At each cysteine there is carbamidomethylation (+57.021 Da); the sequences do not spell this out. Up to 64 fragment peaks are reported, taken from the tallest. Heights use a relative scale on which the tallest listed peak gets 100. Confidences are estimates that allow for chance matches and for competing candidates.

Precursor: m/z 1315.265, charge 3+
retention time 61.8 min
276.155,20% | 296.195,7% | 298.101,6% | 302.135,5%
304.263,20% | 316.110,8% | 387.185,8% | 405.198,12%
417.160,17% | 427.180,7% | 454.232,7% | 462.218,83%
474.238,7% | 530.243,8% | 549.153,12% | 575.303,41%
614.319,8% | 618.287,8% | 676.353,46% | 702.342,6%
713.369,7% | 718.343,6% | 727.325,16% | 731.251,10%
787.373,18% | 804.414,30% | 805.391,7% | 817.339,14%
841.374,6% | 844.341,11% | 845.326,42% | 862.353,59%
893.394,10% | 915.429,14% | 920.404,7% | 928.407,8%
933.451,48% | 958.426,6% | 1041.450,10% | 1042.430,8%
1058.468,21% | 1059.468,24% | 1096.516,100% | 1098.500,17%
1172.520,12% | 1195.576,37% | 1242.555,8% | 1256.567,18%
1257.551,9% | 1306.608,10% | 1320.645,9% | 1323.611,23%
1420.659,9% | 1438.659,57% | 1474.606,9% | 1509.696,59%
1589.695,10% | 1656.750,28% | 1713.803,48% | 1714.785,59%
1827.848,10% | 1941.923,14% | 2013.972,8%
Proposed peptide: LSLCCGGNPVNSVDDLTEADLGFADQVYEQTLGEEK
Chance of being right: 0.99
Competing matches: none found
Modified residues: only the fixed ones
Formula: C166H259N43O64S2
Matched intensity: 70%
Bond coverage: 18 of 35
Protein: Putative TCP-1 chaperonin (TGGT1_318410, A0A125YLR7)
Position in protein: 328-363
Taxon: Toxoplasma gondii
Precursor neutral mass: 3942.773 Da
Stretches of unproven order: L1-C4, C5-N8, P9-V10, S12-A19, D20-L21, D25-Q26, E35-K36
What each peak is: 276.155 (y_2), 296.195 (b_3-H2O), 302.135 (int(SVD)), 387.185 (y_3-H2O), 405.198 (y_3), 417.160 (int(SVDD)), 462.218 (y_4), 474.238 (b_4), 575.303 (y_5), 676.353 (y_6), 787.373 (y_7-NH3), 804.414 (y_7), 844.341 (b_8-H2O), 845.326 (b_8-NH3), 862.353 (b_8), 915.429 (y_8-H2O), 933.451 (y_8), 1041.450 (b_10-NH3), 1058.468 (b_10), 1059.468 (b_10 M+1), 1096.516 (y_9), 1172.520 (b_11), 1195.576 (y_10), 1306.608 (y_11-NH3), 1420.659 (y_12-H2O), 1438.659 (y_12), 1509.696 (y_13), 1656.750 (y_14), 1713.803 (y_15), 1941.923 (y_17)

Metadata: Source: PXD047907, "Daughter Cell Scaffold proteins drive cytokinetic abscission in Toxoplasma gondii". Sample source (organism): Toxoplasma gondii GT1. The study characterises Daughter Cell Scaffold proteins (DCS1, DCS2, PP2A-B2/DCS3) needed for cytokinetic abscission in Toxoplasma gondii tachyzoites. HA-tagged auxin-degradable strains and the parental Tir1 strain were used in anti-HA co-immunoprecipitations, with input and bound fractions analysed by mass spectrometry to find interacting partners. The sample: material: tachyzoites. Digest: trypsin. The mass spectrometer was Q Exactive.